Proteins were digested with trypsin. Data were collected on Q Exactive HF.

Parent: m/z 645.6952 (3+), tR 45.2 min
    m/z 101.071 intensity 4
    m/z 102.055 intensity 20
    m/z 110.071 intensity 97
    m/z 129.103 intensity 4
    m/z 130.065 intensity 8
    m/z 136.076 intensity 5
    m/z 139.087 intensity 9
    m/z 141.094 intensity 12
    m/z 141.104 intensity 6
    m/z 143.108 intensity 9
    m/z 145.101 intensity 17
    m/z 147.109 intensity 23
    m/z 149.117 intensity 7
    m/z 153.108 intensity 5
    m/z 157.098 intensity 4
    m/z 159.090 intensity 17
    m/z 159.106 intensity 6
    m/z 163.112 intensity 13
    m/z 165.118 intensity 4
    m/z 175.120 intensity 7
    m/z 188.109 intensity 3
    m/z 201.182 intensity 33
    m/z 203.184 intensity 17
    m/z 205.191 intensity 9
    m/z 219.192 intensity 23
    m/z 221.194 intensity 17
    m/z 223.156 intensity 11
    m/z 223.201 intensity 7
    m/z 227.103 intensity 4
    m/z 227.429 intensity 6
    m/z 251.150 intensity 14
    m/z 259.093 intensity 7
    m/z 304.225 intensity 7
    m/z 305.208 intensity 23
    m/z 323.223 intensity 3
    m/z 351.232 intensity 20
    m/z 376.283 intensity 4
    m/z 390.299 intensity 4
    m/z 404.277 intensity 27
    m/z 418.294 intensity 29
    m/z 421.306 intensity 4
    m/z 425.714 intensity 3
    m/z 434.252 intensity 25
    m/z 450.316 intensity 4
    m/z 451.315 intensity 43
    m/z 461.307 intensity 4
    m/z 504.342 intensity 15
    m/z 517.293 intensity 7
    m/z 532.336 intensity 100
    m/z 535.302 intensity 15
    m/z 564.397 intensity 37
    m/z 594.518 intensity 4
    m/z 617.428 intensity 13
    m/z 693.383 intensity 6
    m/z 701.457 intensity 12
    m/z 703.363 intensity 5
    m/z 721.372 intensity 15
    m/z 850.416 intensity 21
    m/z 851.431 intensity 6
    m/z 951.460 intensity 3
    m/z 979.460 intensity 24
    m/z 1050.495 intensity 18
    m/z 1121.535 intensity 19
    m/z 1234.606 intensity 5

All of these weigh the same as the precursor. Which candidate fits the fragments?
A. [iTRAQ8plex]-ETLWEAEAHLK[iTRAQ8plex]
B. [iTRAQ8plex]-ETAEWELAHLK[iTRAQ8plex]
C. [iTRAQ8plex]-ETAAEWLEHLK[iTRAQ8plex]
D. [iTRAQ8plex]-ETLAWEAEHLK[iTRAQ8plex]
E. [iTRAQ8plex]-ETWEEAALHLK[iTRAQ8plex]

Selected: E, [iTRAQ8plex]-ETWEEAALHLK[iTRAQ8plex].

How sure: very strong
Matched peaks: imm. H = 110.071; y1 = 451.315; y2 = 564.397; b1 = 434.252; b5 = 979.460; b4 = 850.416; imm. E = 102.055; y3++ = 351.232; b7 = 1121.535; b6 = 1050.495; imm. W = 159.090; b3 = 721.372; b2 = 535.302; int. LH = 251.150; y3 = 701.457; int. LH-CO = 223.156; int. EE = 259.093; b2-H2O = 517.293; a3 = 693.383; b8 = 1234.606; b3-H2O = 703.363; a5 = 951.460